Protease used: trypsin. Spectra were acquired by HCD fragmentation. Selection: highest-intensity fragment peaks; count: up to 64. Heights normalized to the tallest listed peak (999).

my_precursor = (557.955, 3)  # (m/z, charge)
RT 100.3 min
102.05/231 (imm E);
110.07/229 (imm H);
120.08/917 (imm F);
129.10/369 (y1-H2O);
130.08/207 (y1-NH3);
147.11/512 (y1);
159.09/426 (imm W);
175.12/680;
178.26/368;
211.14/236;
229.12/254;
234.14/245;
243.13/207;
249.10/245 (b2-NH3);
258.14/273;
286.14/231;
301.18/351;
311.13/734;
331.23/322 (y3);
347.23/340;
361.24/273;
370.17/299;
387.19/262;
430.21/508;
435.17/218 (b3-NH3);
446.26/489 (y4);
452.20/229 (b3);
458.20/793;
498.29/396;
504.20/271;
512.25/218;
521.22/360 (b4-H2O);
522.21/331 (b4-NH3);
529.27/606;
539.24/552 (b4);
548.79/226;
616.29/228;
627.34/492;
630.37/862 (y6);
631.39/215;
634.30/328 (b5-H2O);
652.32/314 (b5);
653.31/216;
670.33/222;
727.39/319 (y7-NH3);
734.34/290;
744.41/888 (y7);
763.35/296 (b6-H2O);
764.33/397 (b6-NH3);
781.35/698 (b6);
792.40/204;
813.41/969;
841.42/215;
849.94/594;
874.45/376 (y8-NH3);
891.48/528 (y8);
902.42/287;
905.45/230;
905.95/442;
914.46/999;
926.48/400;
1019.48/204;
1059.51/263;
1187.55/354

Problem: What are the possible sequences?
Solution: QHWSIEFNALDALK
Conf.: very high

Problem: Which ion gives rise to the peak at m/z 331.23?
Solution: m/z 331.23 is labelled y3, which refers to the last 3 residues (ALK), charge 1+.

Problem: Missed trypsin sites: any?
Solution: No.

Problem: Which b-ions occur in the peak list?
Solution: b3, b4, b5 and b6.